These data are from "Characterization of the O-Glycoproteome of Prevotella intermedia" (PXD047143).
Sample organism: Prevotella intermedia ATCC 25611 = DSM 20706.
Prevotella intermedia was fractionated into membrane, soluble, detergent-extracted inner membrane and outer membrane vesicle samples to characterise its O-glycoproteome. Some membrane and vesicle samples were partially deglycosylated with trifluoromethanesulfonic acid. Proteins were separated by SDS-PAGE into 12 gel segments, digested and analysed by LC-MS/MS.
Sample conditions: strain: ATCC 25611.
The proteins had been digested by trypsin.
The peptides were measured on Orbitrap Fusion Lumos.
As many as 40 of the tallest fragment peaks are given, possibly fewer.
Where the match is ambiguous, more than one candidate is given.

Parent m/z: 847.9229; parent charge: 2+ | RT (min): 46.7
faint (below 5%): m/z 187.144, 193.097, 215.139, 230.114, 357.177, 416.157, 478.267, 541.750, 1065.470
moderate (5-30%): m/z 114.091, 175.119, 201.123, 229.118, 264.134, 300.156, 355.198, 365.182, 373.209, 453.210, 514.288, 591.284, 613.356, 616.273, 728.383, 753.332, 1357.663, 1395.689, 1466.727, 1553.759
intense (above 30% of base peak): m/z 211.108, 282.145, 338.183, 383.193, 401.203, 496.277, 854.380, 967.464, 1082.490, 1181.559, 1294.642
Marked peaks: y1 at 175.119 | y2 at 338.183 | y3 at 453.210 | y4 at 616.273 | y5 at 753.332 | y6 at 854.380 | y7 at 967.464 | y8 at 1082.490 | y8(2+) at 541.750 | y9 at 1181.559 | y9(2+) at 591.284 | y10 at 1294.642 | y11 at 1395.689 | y12 at 1466.727 | y13 at 1553.759 | b2 at 229.118 | b3 at 300.156 | b4 at 401.203 | b5 at 514.288 | b6 at 613.356 | b7 at 728.383 | b12 at 1357.663 | y8-17 at 1065.470 | b2-18 at 211.108 | b3-18 at 282.145 | b4-18 at 383.193 | b5-18 at 496.277 | a1 at 114.091 | a2 at 201.123 | a4 at 373.209 | TL-28 internal at 187.144 | TL internal at 215.139 | HYD internal at 416.157
Potential peptides: {"(ac)-VSATLVDLTHYDYR": "90%"}
PTMs: acetylation on the N-terminus; Molecular formula: C76H115N19O25; Precursor error: +0.1 ppm; Share of listed intensity explained: 96%; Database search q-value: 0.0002; Neutral mass: 1693.831 Da; Stretches of unproven order: none